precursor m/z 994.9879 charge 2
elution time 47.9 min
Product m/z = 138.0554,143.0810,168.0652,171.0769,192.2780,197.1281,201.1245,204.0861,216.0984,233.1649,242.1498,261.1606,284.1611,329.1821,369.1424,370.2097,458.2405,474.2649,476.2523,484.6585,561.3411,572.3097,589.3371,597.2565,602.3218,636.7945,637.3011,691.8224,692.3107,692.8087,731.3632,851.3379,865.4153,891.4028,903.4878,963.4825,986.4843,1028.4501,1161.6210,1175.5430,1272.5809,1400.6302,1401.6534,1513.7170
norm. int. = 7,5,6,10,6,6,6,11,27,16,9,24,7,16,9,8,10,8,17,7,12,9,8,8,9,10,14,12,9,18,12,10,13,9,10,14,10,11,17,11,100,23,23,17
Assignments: 474.2649 (y4+); 602.3218 (y5+ +Q); 731.3632 (y6+ +E); 891.4028 (y7+ +C(+57.02)); 1028.4501 (y8+ +H); 1175.5430 (y9+ +F); 1272.5809 (y10+ +P); 636.7945 (y10++); 1400.6302 (y11+ +Q); 1513.7170 (y12+ +I); 261.1606 (b2+ +FL); 476.2523 (b4+ +SQ); 589.3371 (b5+ +I); 691.8224 (y11-H2O++); 692.3107 (y11-NH3++); 458.2405 (b4-H2O+); 572.3097 (b5-NH3+); 233.1649 (a2+); 561.3411 (a5+); 986.4843 (precursor-NH3++); 201.1245 (LS internal); 216.0984 (SQ internal); 242.1498 (QI internal); 329.1821 (LSQ internal); 370.2097 (QIQ internal); 637.3011 (y10++ 13C)
Best candidate: FLSQIQPFHC(+57.02)EQELGR (confident, 99%)
Formula: C88H133N25O26S | Calculated monoisotopic mass: 1987.9574 Da | Backbone bonds with an ion: 10 of 15 | Order taken from the database: F1-L2, S3-Q4, E13-R16

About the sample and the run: Peptides were generated by digestion with trypsin. The peptide ions were fragmented by HCD.